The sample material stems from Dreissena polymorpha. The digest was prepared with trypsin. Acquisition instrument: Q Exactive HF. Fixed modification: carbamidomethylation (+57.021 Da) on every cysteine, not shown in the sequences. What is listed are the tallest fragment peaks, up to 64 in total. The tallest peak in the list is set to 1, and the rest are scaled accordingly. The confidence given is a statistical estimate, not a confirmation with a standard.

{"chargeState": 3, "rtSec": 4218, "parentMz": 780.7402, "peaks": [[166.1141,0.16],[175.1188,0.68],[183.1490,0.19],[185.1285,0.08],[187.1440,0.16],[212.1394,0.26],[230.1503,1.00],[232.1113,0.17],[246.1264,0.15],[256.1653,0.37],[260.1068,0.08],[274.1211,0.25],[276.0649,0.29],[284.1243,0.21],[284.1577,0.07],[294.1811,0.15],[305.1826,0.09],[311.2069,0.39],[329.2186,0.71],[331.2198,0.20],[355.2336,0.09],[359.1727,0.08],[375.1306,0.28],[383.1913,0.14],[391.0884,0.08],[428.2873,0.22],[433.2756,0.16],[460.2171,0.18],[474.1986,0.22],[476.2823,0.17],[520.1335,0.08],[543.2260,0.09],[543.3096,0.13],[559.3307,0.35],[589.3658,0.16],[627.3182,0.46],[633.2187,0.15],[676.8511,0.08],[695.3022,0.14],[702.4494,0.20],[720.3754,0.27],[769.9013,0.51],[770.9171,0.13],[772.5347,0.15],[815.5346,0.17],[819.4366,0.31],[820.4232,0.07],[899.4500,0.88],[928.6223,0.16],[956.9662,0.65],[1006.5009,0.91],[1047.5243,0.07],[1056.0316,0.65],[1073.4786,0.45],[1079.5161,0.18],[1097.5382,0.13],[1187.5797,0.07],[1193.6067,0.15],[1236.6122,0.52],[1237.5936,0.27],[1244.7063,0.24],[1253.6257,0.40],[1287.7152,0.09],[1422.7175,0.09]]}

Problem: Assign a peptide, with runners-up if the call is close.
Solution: TKVVDCVVSVPSFFTDVERR (99%)

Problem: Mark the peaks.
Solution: [(175.1188, "y_1"), (331.2198, "y_2"), (166.1141, "y_2 2+"), (559.3307, "y_4"), (1253.6257, "y_10"), (627.3182, "y_10 2+"), (676.8511, "y_11 2+"), (769.9013, "y_13 2+"), (819.4366, "y_14 2+"), (899.4500, "y_15 2+"), (956.9662, "y_16 2+"), (1006.5009, "y_17 2+"), (1056.0316, "y_18 2+"), (230.1503, "b_2"), (329.2186, "b_3"), (428.2873, "b_4"), (543.3096, "b_5"), (1236.6122, "y_10-NH3"), (1047.5243, "y_18-NH3 2+"), (212.1394, "b_2-H2O"), (311.2069, "b_3-H2O"), (232.1113, "int CV-CO"), (260.1068, "int CV"), (276.0649, "int DC"), (359.1727, "int CVV"), (375.1306, "int VDC"), (474.1986, "int VVDC"), (695.3022, "int PSFFTD")]

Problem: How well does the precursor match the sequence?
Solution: The expected m/z is 780.7387, making the error +1.9 ppm.

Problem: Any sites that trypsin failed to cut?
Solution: missed=2; after K2 and R19.

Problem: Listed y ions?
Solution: y1, y2, y4, y10, y11, y13, y14, y15, y16, y17 and y18.

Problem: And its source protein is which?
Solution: Uncharacterized protein (DPMN_113168, A0A9D4KHY8), residues 137 to 156.